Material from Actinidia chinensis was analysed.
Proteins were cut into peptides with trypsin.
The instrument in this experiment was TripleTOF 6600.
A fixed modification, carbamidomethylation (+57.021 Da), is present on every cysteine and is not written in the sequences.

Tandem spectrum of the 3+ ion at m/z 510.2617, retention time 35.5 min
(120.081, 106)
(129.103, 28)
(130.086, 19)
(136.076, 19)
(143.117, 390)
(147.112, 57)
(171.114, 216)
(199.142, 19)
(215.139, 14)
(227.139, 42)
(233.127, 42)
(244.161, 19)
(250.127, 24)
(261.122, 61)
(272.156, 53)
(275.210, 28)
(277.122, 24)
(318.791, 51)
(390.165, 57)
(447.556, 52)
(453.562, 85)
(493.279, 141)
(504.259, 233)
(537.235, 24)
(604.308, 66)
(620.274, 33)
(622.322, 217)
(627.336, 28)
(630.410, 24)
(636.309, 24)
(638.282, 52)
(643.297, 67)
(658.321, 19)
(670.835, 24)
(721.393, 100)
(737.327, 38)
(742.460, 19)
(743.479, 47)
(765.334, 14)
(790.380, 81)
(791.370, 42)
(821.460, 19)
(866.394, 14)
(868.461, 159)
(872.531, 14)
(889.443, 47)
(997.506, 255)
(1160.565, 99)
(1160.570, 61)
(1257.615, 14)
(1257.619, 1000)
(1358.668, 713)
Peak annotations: 147.112 [y1 +K] | 275.210 [y2 +K] | 493.279 [y4 +SM] | 622.322 [y5 +E] | 721.393 [y6 +V] | 868.461 [y7 +F] | 997.506 [y8 +E] | 1160.565 [y9 +Y] | 1257.619 [y10 +P] | 1358.668 [y11 +T] | 453.562 [y11+++] | 171.114 [b2 +GL] | 272.156 [b3 +T] | 129.103 [y1-H2O] | 130.086 [y1-NH3] | 604.308 [y5-H2O] | 670.835 [y11-H2O++] | 790.380 [b7-H2O] | 889.443 [b8-H2O] | 143.117 [a2] | 504.259 [precursor-H2O+++] | 215.139 [LT internal] | 233.127 [PY-CO internal] | 261.122 [PY internal] | 390.165 [PYE internal] | 537.235 [PYEF internal] | 120.081 [immonium F] | 136.076 [immonium Y]
Proposed sequence: GLTPYEFVESMKK (confident)
Modified residues: none | Monoisotopic mass: 1527.7643 Da | Mass error: -0.7 ppm | Matched intensity: 85% | Cleavages seen: 10 of 12 | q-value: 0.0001 | Measured neutral mass: 1527.763 Da | Order taken from the database: G1-L2, S10-M11